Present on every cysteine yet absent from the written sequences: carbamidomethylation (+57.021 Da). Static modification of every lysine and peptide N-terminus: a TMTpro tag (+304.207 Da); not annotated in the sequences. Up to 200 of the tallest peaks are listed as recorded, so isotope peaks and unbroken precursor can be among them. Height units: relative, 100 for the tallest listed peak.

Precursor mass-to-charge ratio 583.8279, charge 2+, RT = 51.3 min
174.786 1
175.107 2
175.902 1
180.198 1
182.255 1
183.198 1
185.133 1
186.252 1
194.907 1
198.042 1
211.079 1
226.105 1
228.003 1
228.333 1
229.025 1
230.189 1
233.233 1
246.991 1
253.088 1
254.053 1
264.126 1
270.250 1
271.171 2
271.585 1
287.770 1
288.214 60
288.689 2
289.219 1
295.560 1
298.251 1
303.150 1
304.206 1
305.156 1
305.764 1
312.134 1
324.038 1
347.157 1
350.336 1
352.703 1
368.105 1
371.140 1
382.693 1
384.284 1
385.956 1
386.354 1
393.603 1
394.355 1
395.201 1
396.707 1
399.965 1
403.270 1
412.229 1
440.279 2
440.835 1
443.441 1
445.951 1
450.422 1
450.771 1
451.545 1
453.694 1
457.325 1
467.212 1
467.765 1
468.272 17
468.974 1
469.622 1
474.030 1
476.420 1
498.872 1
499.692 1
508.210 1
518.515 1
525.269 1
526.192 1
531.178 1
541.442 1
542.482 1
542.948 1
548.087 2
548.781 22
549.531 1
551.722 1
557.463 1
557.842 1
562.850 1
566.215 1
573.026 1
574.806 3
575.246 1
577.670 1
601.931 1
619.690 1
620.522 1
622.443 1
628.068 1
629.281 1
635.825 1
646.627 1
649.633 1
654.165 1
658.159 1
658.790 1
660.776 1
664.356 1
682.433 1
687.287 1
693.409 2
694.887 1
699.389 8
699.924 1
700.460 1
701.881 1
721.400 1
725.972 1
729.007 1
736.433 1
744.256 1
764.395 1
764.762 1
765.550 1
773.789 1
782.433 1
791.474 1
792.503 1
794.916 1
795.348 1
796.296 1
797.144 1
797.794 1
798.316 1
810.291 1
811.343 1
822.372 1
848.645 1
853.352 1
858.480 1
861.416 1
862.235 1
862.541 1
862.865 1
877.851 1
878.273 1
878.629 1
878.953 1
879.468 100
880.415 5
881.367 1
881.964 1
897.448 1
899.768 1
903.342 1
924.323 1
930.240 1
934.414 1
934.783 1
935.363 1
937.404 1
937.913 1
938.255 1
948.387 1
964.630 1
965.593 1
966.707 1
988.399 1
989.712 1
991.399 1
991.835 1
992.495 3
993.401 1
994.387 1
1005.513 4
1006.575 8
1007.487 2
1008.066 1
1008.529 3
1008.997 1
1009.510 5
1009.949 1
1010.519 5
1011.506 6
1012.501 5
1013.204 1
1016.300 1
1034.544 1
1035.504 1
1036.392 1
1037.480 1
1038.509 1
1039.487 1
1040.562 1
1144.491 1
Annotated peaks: y2 +LR (288.214) | y6 (699.389) | b1 +Y (468.272) | b3 +PQ (693.409) | b5 +AD (879.468) | y2-NH3 (271.171) | a1 (440.279) | precursor-H2O++ (574.806) | int. PQADL (525.269) | y2 isotope (289.219)
Likeliest peptide: YPQADLR (prob. 95%)
Chemical formula: C46[13C]7H84N12[15N]2O15; Calculated mass: 1165.6416 Da; Matched intensity: 62%; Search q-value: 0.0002; Protein match: Siderophore biosynthesis non-ribosomal peptide synthetase modules (KY5_3423, A0A291Q9R1); Location: 333-339; Taxon: Streptomyces formicae; Precursor neutral mass: 1165.641 Da; Order not fixed by the main ion series: P2-Q3, A4-D5, L6-R7

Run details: Sample species: Streptomyces formicae. Recorded for this sample: material: whole-cell biomass; medium: SFM agar; time: 5 days growth. The protease used was trypsin. Acquired on Orbitrap Eclipse with CID.